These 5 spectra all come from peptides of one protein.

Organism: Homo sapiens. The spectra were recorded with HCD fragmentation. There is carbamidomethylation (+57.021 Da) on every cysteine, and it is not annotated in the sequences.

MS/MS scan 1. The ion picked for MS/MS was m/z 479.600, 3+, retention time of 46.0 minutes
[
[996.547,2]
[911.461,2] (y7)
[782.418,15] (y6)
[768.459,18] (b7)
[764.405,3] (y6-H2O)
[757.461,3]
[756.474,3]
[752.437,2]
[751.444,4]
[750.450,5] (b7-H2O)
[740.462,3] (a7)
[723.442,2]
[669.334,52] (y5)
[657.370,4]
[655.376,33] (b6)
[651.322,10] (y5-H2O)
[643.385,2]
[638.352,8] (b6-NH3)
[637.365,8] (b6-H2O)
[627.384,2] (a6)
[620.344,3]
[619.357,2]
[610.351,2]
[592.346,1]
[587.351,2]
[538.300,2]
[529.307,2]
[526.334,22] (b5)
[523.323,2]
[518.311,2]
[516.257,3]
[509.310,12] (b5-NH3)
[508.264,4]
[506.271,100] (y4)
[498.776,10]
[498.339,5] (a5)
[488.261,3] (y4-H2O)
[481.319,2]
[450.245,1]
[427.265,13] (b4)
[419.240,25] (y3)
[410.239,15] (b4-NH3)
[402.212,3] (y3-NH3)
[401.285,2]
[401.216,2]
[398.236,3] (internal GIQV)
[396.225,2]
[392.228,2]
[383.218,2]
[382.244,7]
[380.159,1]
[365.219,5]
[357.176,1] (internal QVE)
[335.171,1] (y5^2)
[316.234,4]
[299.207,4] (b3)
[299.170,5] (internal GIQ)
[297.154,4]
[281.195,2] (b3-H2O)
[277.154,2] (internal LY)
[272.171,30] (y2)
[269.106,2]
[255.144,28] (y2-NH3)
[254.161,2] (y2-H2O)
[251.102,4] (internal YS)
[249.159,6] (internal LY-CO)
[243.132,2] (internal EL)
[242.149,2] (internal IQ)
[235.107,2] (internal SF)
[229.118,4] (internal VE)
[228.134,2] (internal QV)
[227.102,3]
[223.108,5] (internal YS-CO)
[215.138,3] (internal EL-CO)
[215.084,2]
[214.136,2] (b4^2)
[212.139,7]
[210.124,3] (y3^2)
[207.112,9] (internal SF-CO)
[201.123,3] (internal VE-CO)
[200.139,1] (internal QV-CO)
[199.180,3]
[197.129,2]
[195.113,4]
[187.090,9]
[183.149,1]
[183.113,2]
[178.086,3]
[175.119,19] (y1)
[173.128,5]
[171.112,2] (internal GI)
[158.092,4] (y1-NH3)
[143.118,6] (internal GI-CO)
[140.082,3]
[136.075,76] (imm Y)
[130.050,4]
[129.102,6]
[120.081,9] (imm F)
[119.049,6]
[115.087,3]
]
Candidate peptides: {"KGIQVELYSFPR": "99%"}

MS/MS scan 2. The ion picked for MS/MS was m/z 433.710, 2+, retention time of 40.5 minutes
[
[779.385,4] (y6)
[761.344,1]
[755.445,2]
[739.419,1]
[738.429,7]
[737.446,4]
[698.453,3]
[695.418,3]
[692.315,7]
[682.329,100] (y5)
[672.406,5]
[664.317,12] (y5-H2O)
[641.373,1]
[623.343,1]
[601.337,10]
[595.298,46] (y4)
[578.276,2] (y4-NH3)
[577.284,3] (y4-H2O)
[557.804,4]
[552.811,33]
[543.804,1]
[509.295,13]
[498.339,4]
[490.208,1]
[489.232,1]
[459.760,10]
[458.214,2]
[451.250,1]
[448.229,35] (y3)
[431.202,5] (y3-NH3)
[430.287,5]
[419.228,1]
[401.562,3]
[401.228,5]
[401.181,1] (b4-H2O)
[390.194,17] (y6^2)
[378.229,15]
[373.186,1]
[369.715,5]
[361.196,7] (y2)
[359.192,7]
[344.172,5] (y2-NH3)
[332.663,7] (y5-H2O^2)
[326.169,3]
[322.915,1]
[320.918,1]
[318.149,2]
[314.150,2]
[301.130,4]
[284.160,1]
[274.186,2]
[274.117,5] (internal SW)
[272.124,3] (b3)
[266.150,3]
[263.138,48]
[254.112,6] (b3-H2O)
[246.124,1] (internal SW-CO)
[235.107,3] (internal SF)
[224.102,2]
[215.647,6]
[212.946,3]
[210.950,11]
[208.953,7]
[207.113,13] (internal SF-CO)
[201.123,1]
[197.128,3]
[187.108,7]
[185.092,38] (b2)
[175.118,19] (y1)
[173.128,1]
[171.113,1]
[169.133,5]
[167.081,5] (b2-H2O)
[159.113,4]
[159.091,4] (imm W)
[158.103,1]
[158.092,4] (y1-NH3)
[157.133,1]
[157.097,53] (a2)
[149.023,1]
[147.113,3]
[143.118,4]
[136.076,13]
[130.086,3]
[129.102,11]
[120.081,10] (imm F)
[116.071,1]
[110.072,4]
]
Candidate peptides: {"SPSFSWR": "99%"}

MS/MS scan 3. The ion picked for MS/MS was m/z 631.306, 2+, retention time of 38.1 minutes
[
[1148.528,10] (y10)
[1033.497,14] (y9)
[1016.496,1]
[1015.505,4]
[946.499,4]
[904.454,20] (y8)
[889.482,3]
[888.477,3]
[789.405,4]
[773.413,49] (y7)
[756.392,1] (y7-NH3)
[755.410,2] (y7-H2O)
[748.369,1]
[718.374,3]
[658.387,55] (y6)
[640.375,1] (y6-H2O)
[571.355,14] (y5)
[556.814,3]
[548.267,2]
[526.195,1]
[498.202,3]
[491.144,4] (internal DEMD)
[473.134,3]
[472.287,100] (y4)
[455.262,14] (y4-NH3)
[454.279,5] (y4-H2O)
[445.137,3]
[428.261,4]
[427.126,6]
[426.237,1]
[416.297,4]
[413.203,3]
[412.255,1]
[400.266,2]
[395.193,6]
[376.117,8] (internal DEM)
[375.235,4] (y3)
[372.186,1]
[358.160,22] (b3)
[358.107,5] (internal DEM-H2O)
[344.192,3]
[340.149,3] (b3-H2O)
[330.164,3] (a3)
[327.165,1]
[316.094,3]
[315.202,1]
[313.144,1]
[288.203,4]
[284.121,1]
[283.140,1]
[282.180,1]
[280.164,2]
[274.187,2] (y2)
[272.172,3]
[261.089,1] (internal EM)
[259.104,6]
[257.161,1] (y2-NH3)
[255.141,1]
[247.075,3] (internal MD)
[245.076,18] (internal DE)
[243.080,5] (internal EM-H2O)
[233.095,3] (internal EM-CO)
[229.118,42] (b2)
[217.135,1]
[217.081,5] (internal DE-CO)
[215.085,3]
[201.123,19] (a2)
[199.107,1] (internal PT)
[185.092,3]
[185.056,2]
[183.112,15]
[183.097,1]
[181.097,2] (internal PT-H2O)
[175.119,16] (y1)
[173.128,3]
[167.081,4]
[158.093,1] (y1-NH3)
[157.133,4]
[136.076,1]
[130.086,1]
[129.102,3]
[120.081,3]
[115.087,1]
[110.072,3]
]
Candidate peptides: {"IDEMDSVPTVR": "99%"}

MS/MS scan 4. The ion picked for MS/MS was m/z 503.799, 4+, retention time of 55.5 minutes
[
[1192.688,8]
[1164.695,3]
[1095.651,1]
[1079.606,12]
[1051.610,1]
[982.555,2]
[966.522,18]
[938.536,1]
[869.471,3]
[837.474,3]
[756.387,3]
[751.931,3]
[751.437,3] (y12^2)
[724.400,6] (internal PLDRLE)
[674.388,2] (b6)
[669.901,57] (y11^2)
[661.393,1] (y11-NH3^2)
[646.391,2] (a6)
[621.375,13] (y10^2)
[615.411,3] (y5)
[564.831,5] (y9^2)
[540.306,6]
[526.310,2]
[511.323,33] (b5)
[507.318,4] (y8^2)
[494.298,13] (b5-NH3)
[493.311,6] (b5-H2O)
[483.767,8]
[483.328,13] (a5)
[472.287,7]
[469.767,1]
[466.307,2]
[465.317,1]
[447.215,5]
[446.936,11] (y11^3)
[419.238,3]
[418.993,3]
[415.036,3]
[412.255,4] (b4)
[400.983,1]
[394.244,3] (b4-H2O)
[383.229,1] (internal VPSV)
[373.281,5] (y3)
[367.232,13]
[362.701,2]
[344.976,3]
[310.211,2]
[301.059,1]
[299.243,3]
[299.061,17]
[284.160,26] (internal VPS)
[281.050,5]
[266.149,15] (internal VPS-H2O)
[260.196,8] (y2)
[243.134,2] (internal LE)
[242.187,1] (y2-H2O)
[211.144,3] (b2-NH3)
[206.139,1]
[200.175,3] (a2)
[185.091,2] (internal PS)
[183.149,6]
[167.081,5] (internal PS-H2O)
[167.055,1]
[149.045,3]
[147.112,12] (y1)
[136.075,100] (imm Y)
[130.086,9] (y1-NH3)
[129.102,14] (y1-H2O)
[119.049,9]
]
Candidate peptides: {"KVPSVYPLDRLEIELLK": "99%"}

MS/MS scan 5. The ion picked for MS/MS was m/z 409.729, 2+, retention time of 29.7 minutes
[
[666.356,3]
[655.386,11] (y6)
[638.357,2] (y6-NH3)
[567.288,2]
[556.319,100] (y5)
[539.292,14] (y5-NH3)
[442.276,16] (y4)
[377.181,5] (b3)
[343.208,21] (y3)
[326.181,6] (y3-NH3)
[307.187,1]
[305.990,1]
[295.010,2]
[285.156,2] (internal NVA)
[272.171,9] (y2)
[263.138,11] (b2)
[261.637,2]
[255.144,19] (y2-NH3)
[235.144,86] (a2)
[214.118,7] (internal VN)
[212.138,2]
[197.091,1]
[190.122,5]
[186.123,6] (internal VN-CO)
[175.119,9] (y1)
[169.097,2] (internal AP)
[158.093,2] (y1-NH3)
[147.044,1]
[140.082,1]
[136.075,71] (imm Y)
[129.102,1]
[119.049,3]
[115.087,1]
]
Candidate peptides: {"YVNVAPR": "99%"}

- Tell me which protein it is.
  Vascular cell adhesion protein 1 (VCAM1, P19320).

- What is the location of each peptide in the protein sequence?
  IDEMDSVPTVR (201-211), SPSFSWR (342-348), KGIQVELYSFPR (394-405), KVPSVYPLDRLEIELLK (426-442), YVNVAPR (506-512).

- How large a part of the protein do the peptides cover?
  Of the 739 residues in the protein, the peptides cover 54, or 7%.